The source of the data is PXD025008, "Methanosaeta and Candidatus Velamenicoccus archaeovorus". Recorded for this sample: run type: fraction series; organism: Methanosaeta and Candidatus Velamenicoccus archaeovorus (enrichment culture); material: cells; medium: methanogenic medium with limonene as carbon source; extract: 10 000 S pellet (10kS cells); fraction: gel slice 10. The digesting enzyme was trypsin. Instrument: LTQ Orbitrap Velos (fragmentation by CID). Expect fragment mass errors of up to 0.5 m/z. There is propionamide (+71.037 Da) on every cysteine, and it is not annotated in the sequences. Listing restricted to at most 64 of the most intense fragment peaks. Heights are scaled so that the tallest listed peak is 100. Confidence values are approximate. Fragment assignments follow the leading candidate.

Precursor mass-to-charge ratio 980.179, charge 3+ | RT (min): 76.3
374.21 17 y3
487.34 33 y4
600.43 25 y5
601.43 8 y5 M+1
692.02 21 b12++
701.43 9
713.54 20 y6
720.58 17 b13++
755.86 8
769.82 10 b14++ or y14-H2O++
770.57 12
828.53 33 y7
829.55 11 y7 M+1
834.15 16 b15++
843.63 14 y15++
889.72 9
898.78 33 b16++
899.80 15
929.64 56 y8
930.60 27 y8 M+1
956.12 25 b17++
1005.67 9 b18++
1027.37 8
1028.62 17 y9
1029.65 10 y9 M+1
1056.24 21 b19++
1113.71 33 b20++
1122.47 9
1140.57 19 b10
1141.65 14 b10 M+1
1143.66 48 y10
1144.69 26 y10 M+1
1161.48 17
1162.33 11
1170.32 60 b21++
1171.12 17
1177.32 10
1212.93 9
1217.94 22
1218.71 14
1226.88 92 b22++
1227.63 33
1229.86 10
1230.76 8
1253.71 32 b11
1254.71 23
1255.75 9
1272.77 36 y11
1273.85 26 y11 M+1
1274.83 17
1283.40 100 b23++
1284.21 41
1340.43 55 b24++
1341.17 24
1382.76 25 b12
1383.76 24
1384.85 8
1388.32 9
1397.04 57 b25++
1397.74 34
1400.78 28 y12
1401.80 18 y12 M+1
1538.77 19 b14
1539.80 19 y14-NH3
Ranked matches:
- IENVLHEFSAIEGVQEDVTDIILNIK	90%
Modified residues: none | Calculated mass: 2937.5335 Da | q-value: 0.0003 | Precursor neutral mass: 2937.515 Da